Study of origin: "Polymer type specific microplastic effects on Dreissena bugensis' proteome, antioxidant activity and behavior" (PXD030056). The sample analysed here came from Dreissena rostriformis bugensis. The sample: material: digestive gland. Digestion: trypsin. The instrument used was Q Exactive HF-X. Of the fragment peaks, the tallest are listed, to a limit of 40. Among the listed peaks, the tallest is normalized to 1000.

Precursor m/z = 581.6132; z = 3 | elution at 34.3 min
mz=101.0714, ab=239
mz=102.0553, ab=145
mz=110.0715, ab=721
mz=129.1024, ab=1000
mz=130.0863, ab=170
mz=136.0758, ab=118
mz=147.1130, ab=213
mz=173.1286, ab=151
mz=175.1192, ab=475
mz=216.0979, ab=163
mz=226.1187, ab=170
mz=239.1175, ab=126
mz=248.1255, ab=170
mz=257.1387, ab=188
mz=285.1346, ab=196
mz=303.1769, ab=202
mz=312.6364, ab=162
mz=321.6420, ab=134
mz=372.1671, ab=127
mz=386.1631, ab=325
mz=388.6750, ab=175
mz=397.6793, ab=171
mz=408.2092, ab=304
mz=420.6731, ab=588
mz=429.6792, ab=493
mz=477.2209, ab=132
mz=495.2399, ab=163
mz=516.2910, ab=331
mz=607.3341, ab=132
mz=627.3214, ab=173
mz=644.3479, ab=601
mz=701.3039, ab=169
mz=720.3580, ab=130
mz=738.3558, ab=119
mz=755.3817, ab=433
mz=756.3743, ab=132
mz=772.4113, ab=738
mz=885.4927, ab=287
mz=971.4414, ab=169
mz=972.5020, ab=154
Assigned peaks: y6 at 772.4113; H immonium at 110.0715; y5 at 644.3479; b7-H2O++ at 420.6731; b7++ at 429.6792; y1 at 175.1192; y6-NH3 at 755.3817; y4 at 516.2910; b6++ at 386.1631; b3 at 408.2092; y7 at 885.4927; Q immonium at 101.0714; y2 at 303.1769; y5-NH3 at 627.3214; b4++ at 248.1255; b8 at 971.4414; b4 at 495.2399; b5-H2O++ at 312.6364; E immonium at 102.0553; b5++ at 321.6420; b8-H2O++ at 477.2209; b4-H2O++ at 239.1175
Match: RNHSM[Oxidation]ESLQQNVQR (0.99)
Precursor mass error: -5.8 ppm; Bond coverage: 10 of 13; Source protein: 60S ribosomal protein L13 (DPMN_177720, A0A9D4IKG3)